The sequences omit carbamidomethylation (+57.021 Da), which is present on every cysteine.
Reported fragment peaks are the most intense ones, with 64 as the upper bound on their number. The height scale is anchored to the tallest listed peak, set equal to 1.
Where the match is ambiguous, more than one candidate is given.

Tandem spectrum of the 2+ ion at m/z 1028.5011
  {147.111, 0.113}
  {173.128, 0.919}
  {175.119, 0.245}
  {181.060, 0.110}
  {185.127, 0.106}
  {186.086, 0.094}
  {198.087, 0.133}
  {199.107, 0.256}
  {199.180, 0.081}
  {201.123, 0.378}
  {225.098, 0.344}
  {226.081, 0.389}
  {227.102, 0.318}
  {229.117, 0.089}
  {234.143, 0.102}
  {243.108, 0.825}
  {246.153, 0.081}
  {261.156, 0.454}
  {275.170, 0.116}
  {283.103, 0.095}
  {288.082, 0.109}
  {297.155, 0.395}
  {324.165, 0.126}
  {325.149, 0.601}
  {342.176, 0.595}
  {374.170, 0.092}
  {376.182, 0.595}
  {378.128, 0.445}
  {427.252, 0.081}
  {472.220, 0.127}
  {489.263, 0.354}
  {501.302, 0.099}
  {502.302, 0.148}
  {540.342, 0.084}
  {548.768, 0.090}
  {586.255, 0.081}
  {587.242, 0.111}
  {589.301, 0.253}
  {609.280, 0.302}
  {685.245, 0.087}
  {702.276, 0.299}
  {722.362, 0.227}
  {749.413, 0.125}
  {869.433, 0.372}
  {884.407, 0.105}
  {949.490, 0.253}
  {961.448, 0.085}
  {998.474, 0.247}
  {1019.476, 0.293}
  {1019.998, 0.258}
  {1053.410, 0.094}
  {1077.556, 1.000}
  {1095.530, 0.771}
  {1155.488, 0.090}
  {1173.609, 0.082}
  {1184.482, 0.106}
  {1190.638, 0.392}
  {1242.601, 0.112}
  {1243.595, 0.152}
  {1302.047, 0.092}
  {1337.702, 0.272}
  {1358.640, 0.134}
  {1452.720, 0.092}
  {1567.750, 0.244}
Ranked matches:
#1 QNVFDDFIGAAEFLIDNK (prob. 99%)
Mods: none | Formula: C94H138N22O30 | Precursor mass error: -3.5 ppm | Protein: Prolyl endopeptidase (TRIADDRAFT_37989, B3S212) | Measured neutral mass: 2054.988 Da | Order not shown by the fragments: Q1-N2, F4-D5, G9-A10, A11-E12, F13-L14
Peak identities:
y10 1077.556
b2 243.108
b3-NH3 325.149
y3 376.182
b3 342.176
y2 261.156
int FDD 378.128
y11 1190.638
b2-NH3 226.081
int ID-CO 201.123
y4 489.263
b2-H2O 225.098
b6-NH3 702.276
y12 1337.702
precursor-NH3++ 1019.998
y8 949.490
b14 1567.750
b4-NH3 472.220
b3-H2O 324.165
y6 749.413
y1 147.111
b5-NH3 587.242
y13 1452.720
int ID 229.117
b8-H2O 961.448
y11-NH3 1173.609
b5-H2O 586.255

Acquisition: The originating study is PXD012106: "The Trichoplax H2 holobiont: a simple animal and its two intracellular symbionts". The biological material was derived from Trichoplax sp. H2. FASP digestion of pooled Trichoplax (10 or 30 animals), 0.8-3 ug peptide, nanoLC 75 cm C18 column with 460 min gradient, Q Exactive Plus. Sample details: material: whole animals. The protein sample was treated with trypsin for digestion. The fragments were produced by HCD.